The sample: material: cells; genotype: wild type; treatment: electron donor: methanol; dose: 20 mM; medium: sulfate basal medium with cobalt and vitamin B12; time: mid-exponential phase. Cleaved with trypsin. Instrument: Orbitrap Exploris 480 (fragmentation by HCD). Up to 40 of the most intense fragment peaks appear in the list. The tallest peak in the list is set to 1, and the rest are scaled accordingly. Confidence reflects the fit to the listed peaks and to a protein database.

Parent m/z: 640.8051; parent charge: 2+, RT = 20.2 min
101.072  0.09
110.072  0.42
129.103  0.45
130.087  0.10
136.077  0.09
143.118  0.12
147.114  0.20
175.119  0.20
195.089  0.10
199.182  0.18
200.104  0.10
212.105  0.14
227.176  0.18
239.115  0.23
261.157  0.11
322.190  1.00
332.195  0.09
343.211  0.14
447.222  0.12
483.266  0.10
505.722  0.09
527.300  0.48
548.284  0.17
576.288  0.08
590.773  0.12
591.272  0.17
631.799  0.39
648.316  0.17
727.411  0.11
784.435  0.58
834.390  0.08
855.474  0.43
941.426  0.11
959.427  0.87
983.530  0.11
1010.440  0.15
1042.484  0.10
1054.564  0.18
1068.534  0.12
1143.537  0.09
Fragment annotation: 147.11 is y1+ | 261.16 is y2+ | 332.20 is y3+ | 447.22 is y4+ | 1042.48 is y9+ | 1143.54 is y10+ | 239.12 is b2+ | 834.39 is b7+ | 129.10 is y1-H2O+ | 130.09 is y1-NH3+ | 631.80 is precursor-H2O++ | 110.07 is Imm-H | 136.08 is Imm-Y
Peptide candidates:
1) HTLGYFDN[Deamidated]ANK	almost certain
Elemental formula: C57H81N15O19 | Calculated mass: 1279.5833 Da | Mass error: +9.6 ppm | Bond coverage: 6 of 10 | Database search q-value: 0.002